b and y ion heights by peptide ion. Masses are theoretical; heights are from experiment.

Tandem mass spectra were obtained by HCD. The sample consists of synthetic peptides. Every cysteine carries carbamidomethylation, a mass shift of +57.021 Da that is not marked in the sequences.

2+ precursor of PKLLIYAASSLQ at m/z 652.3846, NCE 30
147.076 = 1.00 y1, 226.155 = 0.08 b2, 260.160 = 0.29 y2, 339.239 = 0.05 b3, 347.193 = 0.05 y3, 400.257 = 0.01 b7^2+, 434.225 = 0.07 y4, 452.323 = 0.12 b4
505.262 = 0.05 y5, 522.808 = 0.02 b10^2+, 565.407 = 0.21 b5, 576.299 = 0.05 y6, 728.471 = 0.10 b6, 739.362 = 0.05 y7, 799.508 = 0.12 b7, 870.545 = 0.14 b8
957.577 = 0.08 b9, 1044.609 = 0.16 b10, 1157.693 = 0.11 b11

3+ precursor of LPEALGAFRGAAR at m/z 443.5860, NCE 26
211.144 = 0.06 b2, 403.225 = 0.19 y8^2+, 411.224 = 0.02 b4, 459.767 = 0.15 y9^2+, 495.286 = 0.66 y10^2+, 559.807 = 1.00 y11^2+, 608.333 = 0.91 y12^2+

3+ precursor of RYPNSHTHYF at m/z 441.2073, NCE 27
166.086 = 0.41 y1, 209.116 = 0.01 b3^2+, 266.137 = 0.02 b4^2+, 320.172 = 0.18 b2, 329.150 = 0.28 y2, 352.661 = 0.06 y5^2+, 378.183 = 0.07 b6^2+, 396.177 = 0.05 y6^2+
428.707 = 0.14 b7^2+, 466.208 = 0.09 y3, 497.236 = 1.00 b8^2+, 501.725 = 0.02 y8^2+, 531.267 = 0.18 b4, 567.256 = 0.11 y4, 578.768 = 0.23 b9^2+, 618.299 = 0.14 b5
704.315 = 0.06 y5, 755.358 = 0.11 b6, 791.347 = 0.02 y6, 856.406 = 0.23 b7

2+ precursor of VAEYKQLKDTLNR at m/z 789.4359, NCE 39
171.113 = 0.91 b2, 175.119 = 0.33 y1, 289.162 = 0.12 y2, 300.155 = 0.61 b3, 402.246 = 0.08 y3, 463.219 = 0.04 b4, 494.283 = 0.03 y8^2+, 503.294 = 1.00 y4
558.330 = 0.15 y9^2+, 591.314 = 0.02 b5, 618.321 = 0.40 y5, 639.862 = 0.10 y10^2+, 704.383 = 0.04 y11^2+, 719.372 = 0.10 b6, 739.902 = 0.06 y12^2+, 746.416 = 0.51 y6
832.456 = 0.02 b7, 859.500 = 0.69 y7, 987.558 = 0.65 y8, 1115.653 = 0.35 y9, 1278.716 = 0.14 y10, 1407.759 = 0.05 y11, 1478.796 = 0.02 y12

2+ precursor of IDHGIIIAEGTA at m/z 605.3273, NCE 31
191.103 = 0.50 y2, 229.118 = 0.09 b2, 248.124 = 0.21 y3, 366.177 = 0.17 b3, 377.167 = 0.14 y4, 381.729 = 0.03 b7^2+, 417.248 = 0.08 b8^2+, 423.199 = 0.31 b4
448.204 = 0.12 y5, 481.769 = 0.10 b9^2+, 510.280 = 0.06 b10^2+, 536.283 = 0.81 b5, 560.803 = 0.06 b11^2+, 561.288 = 0.08 y6, 649.367 = 1.00 b6, 762.451 = 0.81 b7
833.488 = 0.68 b8, 962.531 = 0.49 b9, 1019.552 = 0.41 b10